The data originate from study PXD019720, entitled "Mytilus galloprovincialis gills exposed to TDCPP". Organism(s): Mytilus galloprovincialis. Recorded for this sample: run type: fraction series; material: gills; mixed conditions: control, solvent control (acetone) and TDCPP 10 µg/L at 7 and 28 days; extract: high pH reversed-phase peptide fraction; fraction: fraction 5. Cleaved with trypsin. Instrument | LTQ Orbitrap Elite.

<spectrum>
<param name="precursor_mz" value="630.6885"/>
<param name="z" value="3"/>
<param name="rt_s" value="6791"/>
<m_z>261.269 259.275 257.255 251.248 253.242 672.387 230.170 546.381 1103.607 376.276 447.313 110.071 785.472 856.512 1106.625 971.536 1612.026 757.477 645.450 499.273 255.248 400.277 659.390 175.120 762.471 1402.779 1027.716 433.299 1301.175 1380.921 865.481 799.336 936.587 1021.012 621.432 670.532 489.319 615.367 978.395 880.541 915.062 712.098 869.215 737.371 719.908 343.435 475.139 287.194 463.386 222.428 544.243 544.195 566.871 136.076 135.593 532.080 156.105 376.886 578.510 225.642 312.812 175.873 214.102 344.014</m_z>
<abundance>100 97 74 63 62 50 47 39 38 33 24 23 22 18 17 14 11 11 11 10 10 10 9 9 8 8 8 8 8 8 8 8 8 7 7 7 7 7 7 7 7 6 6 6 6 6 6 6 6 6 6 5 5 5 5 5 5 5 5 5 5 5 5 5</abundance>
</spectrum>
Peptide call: (+229.16)-GISQGLADNC(+57.02)VVAK(+229.16) (prob. 0.99)
PTMs: a TMT 6/10/11-plex tag on the N-terminus, carbamidomethylation on C10 and a TMT 6/10/11-plex tag on K14; Elemental formula: C75[13C]8H142N20[15N]2O25S; Theoretical neutral mass: 1889.0446 Da; Error: -0.5 ppm; Cleavages seen: 11 of 13; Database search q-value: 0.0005; Protein: threonine--tRNA ligase (MGAL_10B042601, A0A8B6C556); Protein positions: 114-127; Organism: Mytilus galloprovincialis; Order taken from the database: S3-Q4, N9-C10
Fragment ions:
376.28 → y1
447.31 → y2
546.38 → y3
645.45 → y4
287.19 → b1
400.28 → b2
615.37 → b4
672.39 → b5
785.47 → b6
856.51 → b7
971.54 → b8
757.48 → a6
230.17 → cleaved tag